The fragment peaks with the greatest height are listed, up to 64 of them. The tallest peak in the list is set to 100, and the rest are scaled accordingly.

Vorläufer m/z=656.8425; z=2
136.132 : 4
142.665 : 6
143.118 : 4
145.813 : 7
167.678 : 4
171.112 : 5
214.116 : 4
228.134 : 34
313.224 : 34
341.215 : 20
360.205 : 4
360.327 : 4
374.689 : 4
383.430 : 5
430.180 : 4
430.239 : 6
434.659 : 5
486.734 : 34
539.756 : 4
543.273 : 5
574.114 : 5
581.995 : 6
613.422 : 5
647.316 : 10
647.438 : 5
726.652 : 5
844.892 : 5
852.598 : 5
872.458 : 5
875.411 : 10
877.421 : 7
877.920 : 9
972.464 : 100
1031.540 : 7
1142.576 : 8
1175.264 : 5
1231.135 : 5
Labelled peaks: y(7) = 875.411, y(8) +P = 972.464, y(8)^2 = 486.734, y(9)^2 +L = 543.273, y(10) +G = 1142.576, b(2) +VA = 171.112, b(3) +G = 228.134, b(4) +L = 341.215, a(2) = 143.118, a(4) = 313.224, int(NV) = 214.116
Candidates:
1. VAGLPNVDDK(+100.02)GK (prob. 70%)
2. VAGLPNVDDKGK(+100.02) (prob. 20%)
These differ only in where the modification sits.
From protein: Cytochrome B pre-mRNA-processing protein 6 (CBP6, P07253) | Protein positions: 43-54 | Taxon: Saccharomyces cerevisiae

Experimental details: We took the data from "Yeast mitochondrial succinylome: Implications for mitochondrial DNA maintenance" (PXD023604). Taxon: Saccharomyces cerevisiae. Sample details: material: mitochondria (mitoplasts); genotype: wild type; extract: anti-succinyllysine enrichment. The sample was digested using trypsin. Instrument and fragmentation method: LTQ Orbitrap Elite, HCD.